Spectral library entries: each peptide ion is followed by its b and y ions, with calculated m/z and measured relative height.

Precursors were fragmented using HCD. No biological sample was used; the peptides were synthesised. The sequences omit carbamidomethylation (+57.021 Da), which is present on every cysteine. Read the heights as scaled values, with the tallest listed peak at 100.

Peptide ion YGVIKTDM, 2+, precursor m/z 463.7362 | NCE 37
150.058	37 <y1>;
221.092	66 <b2>;
265.085	8 <y2>;
320.160	15 <b3>;
366.133	12 <y3>;
494.228	100 <y4>;
607.312	40 <y5>;
662.387	2 <b6>;
706.380	5 <y6>;
763.402	19 <y7>

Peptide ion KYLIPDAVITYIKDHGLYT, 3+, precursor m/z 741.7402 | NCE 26
120.066	29 <y1>;
283.129	60 <y2>;
292.166	22 <b2>;
401.229	10 <b7++>;
405.250	13 <b3>;
518.334	70 <b4>;
557.829	24 <b10++>;
662.351	13 <y11++>;
730.413	22 <b6>;
801.451	37 <b7>;
833.415	29 <y7>;
853.443	100 <y15++>;
900.519	78 <b8>;
909.985	19 <y16++>;
946.499	32 <y8>;
966.527	48 <y17++>;
971.046	27 <b17++>;
1013.603	14 <b9>;
1048.059	27 <y18++>;
1109.563	14 <y9>;
1210.610	33 <y10>

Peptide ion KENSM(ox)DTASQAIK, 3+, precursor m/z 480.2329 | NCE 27
147.113	18 <y1>;
230.150	1 <y4++>;
258.145	2 <b2>;
260.197	9 <y2>;
273.666	5 <y5++>;
303.631	5 <b5++>;
309.184	2 <y6++>;
331.234	12 <y3>;
359.708	3 <y7++>;
361.145	7 <b6++>;
372.188	5 <b3>;
411.669	34 <b7++>;
459.220	23 <b4>;
459.293	9 <y4>;
490.703	2 <b9++>;
546.325	85 <y5>;
590.251	4 <b11++>;
606.255	11 <b5>;
617.362	100 <y6>;
718.409	17 <y7>;
721.282	24 <b6>;
822.330	8 <b7>;
833.436	17 <y8>;
893.367	4 <b8>;
1179.495	2 <b11>

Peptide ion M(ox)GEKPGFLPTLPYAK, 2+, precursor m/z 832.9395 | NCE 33
147.113	12 <y1>;
205.064	39 <b2>;
218.150	27 <y2>;
334.107	56 <b3>;
381.213	10 <y3>;
438.718	3 <b8++>;
462.202	4 <b4>;
478.266	100 <y4>;
487.244	3 <b9++>;
537.768	4 <b10++>;
559.254	2 <b5>;
591.350	8 <y5>;
594.310	4 <b11++>;
602.342	3 <y11++>;
642.836	2 <b12++>;
666.390	12 <y12++>;
692.398	2 <y6>;
759.422	3 <y14++>;
763.344	5 <b7>;
789.451	44 <y7>;
876.428	18 <b8>;
902.535	10 <y8>;
1049.603	3 <y9>;
1074.529	6 <b10>;
1106.625	9 <y10>;
1187.613	17 <b11>;
1203.677	74 <y11>;
1331.772	4 <y12>;
1447.729	2 <b13>;
1518.766	2 <b14>